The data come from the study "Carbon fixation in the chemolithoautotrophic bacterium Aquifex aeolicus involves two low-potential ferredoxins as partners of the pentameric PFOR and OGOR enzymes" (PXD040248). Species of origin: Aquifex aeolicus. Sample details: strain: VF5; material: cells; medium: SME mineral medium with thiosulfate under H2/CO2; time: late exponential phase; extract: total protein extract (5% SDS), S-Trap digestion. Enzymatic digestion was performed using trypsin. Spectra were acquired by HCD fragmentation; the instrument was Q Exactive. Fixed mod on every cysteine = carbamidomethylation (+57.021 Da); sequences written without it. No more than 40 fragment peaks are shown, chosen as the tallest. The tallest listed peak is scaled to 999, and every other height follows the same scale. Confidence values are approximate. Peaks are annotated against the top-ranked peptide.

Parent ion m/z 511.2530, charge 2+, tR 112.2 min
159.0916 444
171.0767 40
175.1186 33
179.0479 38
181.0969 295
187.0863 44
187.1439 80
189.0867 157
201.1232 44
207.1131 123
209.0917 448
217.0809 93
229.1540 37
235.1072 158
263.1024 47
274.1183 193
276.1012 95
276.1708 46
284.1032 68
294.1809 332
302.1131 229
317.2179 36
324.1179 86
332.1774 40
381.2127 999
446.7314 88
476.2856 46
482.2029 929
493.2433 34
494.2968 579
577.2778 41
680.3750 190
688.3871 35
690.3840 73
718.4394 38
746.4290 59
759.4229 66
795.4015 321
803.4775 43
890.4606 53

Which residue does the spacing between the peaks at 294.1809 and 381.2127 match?
The difference is 87.0318, which corresponds to serine (S), residue mass 87.0320.

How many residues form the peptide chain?
8 residues in total.

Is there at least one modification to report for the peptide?
Negative.

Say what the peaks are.
294.1809 -> y2 +FK; 381.2127 -> y3 +S; 494.2968 -> y4 +I; 680.3750 -> y5 +W; 795.4015 -> y6 +D; 446.7314 -> y7++ +P; 276.1708 -> y2-H2O; 476.2856 -> y4-H2O; 332.1774 -> y5-NH3++; 209.0917 -> b2-H2O; 324.1179 -> b3-H2O; 201.1232 -> internal IS; 207.1131 -> internal SF-CO; 235.1072 -> internal SF; 274.1183 -> internal DW-CO; 302.1131 -> internal DW; 159.0916 -> immonium W

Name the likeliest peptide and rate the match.
EPDWISFK, near certain, 99%